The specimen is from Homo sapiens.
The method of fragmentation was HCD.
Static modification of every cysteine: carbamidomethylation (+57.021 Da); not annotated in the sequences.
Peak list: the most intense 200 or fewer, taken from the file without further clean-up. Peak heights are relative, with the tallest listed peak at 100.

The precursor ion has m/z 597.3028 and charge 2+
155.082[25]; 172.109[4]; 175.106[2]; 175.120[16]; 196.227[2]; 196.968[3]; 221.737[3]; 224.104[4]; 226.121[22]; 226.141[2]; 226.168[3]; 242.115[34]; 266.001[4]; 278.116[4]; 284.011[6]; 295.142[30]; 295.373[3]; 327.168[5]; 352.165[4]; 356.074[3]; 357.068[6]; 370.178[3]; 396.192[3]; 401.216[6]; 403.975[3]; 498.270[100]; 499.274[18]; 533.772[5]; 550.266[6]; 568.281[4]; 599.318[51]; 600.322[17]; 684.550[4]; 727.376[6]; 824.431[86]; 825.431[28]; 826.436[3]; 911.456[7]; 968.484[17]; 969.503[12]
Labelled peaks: 175.120 = y1 +R; 401.216 = y3 +PE; 498.270 = y4 +P; 599.318 = y5 +T; 727.376 = y6 +Q; 824.431 = y7 +P; 911.456 = y8 +S; 968.484 = y9 +G; 226.121 = b3 +GAP; 370.178 = b5 +GS; 352.165 = b5-H2O; 155.082 = internal PG; 224.104 = internal PGS-H2O; 242.115 = internal PGS; 327.168 = internal PQT; 499.274 = y4 isotope; 600.322 = y5 isotope; 825.431 = y7 isotope; 826.436 = y7 2nd isotope
Match: GAPGSPQTPPER
ID confidence: very high
PTMs: none
Theoretical neutral mass: 1192.5836 Da
Intensity explained: 80%
Source protein: Protein HEXIM2 (HEXIM2, Q96MH2)
Position in protein: 25-36
Measured neutral mass: 1192.591 Da
Stretches of unproven order: G1-P3, P10-E11